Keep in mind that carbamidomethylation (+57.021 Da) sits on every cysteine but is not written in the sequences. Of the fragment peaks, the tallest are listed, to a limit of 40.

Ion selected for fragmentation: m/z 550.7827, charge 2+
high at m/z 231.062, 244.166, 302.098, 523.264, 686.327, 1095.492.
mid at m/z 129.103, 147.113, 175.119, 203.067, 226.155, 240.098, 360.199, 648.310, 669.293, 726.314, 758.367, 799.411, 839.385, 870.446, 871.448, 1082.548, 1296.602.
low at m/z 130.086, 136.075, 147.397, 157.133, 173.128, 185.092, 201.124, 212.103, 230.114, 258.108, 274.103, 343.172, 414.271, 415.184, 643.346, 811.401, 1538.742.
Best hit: QTLDNDGLPK
Est. probability: 99%
Molecular formula: C46H77N13O18
Protein match: Charged multivesicular body protein 7 isoform X1 (LOC113492259, A0A7E5VB27)
Position in protein: 139-148
Residues the ladder does not order: Q1-T2, N5-D6, G7-L8
Marked peaks: 244.17 -> y(2), 758.37 -> y(7), 871.45 -> y(8), 726.31 -> b(7)-18, 839.39 -> b(8)-18, 129.10 -> y(1)-18, 147.11 -> y(1), 226.16 -> y(2)-18, 414.27 -> y(4), 212.10 -> b(2)-18, 643.35 -> y(6), 130.09 -> y(1)-17, 230.11 -> b(2)

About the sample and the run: Organisms in this study: Spodoptera frugiperda and Trichoplusia ni. Sample details: strain: High Five; material: cells; extract: tryptic peptides, high pH reversed-phase prefractionated; method: MaxQuant Andromeda peak list, HCD FTMS. enzyme=trypsin. Note that fragments of known charge are reported as if singly charged.